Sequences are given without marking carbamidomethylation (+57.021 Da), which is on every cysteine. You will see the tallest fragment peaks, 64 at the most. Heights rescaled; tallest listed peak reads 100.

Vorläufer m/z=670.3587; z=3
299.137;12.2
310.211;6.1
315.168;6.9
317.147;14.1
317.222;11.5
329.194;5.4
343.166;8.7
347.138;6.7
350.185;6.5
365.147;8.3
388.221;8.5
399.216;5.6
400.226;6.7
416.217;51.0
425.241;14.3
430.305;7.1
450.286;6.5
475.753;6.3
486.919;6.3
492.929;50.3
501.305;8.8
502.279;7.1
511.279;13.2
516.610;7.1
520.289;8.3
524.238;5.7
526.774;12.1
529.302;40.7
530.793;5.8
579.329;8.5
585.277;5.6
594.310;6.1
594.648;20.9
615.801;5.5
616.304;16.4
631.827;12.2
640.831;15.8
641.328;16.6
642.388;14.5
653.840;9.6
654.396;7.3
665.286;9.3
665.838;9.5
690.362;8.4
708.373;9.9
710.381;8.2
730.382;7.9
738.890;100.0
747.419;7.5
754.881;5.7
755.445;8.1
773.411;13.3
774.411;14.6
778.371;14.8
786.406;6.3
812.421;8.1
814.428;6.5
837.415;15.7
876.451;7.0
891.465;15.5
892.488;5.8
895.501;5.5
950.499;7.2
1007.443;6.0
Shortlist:
- NLPLHATPSQLEEEFKR: 0.90
Formula: C89H141N25O28
Monoisotopic mass: 2008.0378 Da
Precursor error: +8.2 ppm
Bonds covered: 8 of 16
Observed mass: 2008.054 Da
Order taken from the database: N1-L2, P3-L4, H5-T7, P8-Q10, F15-R17
Peak identities:
y3	450.286
y4	579.329
y5	708.373
y6	837.415
y7	950.499
y7++	475.753
y10++	631.827
y13++	786.406
y15++	891.465
y15+++	594.648
b7	747.419
y5-H2O	690.362

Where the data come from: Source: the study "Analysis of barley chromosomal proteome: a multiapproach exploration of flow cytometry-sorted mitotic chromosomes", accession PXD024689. The specimen is from Hordeum vulgare. Recorded for this sample: strain: Morex. Proteins were subjected to digestion with trypsin. Instrument = maXis.